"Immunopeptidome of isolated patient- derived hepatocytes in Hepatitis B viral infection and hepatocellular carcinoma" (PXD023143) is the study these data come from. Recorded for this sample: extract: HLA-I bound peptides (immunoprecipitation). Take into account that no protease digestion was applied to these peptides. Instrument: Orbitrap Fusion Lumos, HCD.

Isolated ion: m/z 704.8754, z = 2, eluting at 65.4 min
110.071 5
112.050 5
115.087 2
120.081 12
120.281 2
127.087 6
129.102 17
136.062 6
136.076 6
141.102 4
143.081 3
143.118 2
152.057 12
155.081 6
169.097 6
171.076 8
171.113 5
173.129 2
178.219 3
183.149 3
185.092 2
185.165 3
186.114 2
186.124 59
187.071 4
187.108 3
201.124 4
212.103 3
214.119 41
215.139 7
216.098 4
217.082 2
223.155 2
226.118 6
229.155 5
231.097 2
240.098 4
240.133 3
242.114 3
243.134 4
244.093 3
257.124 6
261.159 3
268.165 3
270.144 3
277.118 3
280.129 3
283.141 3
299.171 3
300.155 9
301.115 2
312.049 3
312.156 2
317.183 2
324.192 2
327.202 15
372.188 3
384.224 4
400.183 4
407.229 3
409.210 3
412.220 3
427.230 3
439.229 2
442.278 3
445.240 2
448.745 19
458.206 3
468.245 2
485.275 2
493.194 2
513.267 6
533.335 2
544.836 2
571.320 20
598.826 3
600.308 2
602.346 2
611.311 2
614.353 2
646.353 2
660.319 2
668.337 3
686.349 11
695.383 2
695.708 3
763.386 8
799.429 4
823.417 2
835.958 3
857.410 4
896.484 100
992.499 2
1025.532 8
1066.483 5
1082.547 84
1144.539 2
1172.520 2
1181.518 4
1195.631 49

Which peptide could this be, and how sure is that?
NVIGEPIDERGPI
ID confidence: 99%

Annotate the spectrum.
internal GP-CO 127.087, internal IG-CO 143.118, internal GP 155.081, internal IG 171.113, a2 186.124, internal GE 187.071, b2 214.119, y2 229.155, y3-H2O 268.165, internal IGE 300.155, b3 327.202, b4 384.224, y4 442.278, y8++ 448.745, a5 485.275, b5 513.267, y5 571.320, internal PIDER 611.311, y6-H2O 668.337, y6 686.349, y7 799.429, y8 896.484, y9 1025.532, y10 1082.547, y11 1195.631

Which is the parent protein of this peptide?
ATP synthase F(1) complex subunit beta, mitochondrial (ATP5F1B, P06576), residues 146 to 158.

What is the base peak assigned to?
Ion: y8. m/z: 896.484. Corresponds to the last 8 residues (PIDERGPI), charge 1+.

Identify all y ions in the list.
y2, y4, y5, y6, y7, y8, y9, y10 and y11.

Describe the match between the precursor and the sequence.
Computed m/z 704.8752, giving +0.3 ppm error.